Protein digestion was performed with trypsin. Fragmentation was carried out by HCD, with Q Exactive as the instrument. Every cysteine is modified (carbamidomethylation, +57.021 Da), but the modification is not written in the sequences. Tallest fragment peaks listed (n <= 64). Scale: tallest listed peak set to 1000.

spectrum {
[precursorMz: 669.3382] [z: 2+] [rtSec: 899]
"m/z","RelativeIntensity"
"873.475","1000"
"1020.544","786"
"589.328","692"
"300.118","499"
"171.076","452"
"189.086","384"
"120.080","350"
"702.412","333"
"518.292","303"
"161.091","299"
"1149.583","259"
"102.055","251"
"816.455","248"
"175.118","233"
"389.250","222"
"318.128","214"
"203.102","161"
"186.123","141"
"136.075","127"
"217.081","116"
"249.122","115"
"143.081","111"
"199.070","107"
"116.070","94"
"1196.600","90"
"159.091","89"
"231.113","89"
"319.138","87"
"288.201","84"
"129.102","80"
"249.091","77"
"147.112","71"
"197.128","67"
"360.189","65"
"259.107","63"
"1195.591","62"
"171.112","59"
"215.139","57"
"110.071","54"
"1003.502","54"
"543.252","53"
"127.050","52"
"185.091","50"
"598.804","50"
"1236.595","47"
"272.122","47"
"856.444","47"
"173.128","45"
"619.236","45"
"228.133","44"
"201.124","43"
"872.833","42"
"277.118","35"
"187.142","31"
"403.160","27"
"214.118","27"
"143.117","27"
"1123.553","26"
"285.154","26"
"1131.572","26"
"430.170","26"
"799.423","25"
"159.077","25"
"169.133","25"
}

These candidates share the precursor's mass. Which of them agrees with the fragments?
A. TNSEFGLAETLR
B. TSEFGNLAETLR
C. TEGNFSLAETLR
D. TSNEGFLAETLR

TSEFGNLAETLR, option B. Number of matched b and y ions: 6 for A, 12 for B, 6 for C and 8 for D.

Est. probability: 99%
Matched peaks: y_1 175.118; y_2 288.201; y_3 389.250; y_4 518.292; y_5 589.328; y_6 702.412; y_7 816.455; y_8 873.475; y_9 1020.544; y_10 1149.583; b_2 189.086; b_3 318.128; y_7-NH3 799.423; y_8-NH3 856.444; y_10-H2O 1131.572; b_2-H2O 171.076; b_3-H2O 300.118; b_6-NH3 619.236; a_2 161.091; int(TL-CO) 187.142; int(TL-H2O) 197.128; int(SE-H2O) 199.070; int(TL) 215.139; int(SE) 217.081; int(NL) 228.133; int(EF-CO) 249.122; int(EF-H2O) 259.107; int(EF) 277.118; int(GNL) 285.154; int(FGN) 319.138; Imm-E 102.055; Imm-F 120.080